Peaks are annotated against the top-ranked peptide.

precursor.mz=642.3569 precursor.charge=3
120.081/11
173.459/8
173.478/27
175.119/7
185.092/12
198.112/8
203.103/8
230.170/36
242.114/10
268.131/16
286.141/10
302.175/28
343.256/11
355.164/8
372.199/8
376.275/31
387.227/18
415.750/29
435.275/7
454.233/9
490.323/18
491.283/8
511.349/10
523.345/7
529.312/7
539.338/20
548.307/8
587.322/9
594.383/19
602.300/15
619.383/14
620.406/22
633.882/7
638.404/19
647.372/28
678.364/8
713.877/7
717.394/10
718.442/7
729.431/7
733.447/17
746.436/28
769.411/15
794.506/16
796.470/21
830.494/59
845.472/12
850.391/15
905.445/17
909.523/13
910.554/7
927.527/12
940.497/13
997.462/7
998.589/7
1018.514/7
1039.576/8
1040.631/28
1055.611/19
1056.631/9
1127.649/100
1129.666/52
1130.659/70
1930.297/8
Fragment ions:
185.092 b2
230.170 cleaved tag
268.131 b3-H2O
286.141 b3
376.275 y1
415.750 y6++
490.323 y2
733.447 y5
830.494 y6
1040.631 y8
Likeliest peptide: [Acetyl]-AATQPSSTVPIPGSVNK[TMT6plex]
Probability correct: 0.90
PTMs: acetylation on the N-terminus and a TMT 6/10/11-plex tag on K17
Elemental formula: C81[13C]4H142N21[15N]O28
Calculated monoisotopic mass: 1924.0468 Da
Error: +1.1 ppm
Matched intensity: 23%
Backbone bonds with an ion: 7 of 16
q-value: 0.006
Source protein: Uncharacterized protein (CHLRE_10g447950v5, A8HZF9)
Order not fixed by the main ion series: A1-A2, Q4-V9, P10-I11, G13-V15

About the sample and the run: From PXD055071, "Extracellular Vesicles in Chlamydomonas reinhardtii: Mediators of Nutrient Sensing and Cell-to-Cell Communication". The sample was obtained from Chlamydomonas reinhardtii. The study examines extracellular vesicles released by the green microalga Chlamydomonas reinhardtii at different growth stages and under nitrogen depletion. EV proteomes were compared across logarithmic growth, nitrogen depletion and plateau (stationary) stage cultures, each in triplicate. Sample details: material: extracellular vesicles from culture medium. The sample was digested using trypsin. Spectra from Orbitrap Fusion, fragmentation method HCD.